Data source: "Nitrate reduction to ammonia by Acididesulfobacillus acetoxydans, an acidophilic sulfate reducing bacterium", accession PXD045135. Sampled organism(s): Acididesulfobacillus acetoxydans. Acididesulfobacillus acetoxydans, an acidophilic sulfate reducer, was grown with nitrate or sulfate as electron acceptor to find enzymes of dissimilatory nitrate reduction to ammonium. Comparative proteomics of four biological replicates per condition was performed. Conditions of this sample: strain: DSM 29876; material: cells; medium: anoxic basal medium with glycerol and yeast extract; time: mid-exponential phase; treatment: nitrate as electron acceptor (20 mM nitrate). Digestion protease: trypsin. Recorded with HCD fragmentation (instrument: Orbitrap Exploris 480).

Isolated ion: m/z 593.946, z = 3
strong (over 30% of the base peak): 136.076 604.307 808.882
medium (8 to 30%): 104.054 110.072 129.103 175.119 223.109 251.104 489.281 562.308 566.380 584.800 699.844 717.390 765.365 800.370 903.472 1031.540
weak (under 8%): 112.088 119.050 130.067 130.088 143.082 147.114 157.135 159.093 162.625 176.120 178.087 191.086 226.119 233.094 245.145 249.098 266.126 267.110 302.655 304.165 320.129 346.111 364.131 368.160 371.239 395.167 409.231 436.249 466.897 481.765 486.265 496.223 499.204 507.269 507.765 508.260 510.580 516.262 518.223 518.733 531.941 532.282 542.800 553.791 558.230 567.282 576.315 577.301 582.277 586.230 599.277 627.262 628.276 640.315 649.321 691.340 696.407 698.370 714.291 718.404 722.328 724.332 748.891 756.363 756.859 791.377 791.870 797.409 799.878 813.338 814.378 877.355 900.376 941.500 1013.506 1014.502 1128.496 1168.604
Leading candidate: YSMTEHQWIDGKER
Probability correct: 99%
Mods: none
Matched intensity: 72%
From protein: Lipoprotein localisation LolA/LolB/LppX (DEACI_1622, A0A8S0W7N6)
Taxon: Acididesulfobacillus acetoxydans
Stretches of unproven order: G11-K12
Fragment assignments:
  104.054 imm M
  110.072 imm H
  112.088 imm R-NH3
  136.076 imm Y
  159.093 imm W
  175.119 y1
  176.120 y1 isotope
  223.109 a2
  233.094 b2-H2O
  245.145 y4 2+
  249.098 EH-H2O internal
  251.104 b2
  266.126 HQ internal
  267.110 EH internal
  302.655 y5 2+
  304.165 y2
  320.129 SMT internal
  364.131 b3-H2O
  368.160 TEH internal
  395.167 EHQ internal
  466.897 y11 3+
  489.281 y4
  507.269 y8-H2O 2+
  510.580 y12 3+
  584.800 y9 2+
  604.307 y5
  640.315 y10-H2O 2+
  649.321 y10 2+
  699.844 y11 2+
  717.390 y6
  756.363 y12-H2O 2+
  756.859 y12-NH3 2+
  765.365 y12 2+
  799.878 y13-H2O 2+
  800.370 y13-NH3 2+
  808.882 y13 2+
  877.355 b7
  903.472 y7
  1014.502 y8-NH3
  1031.540 y8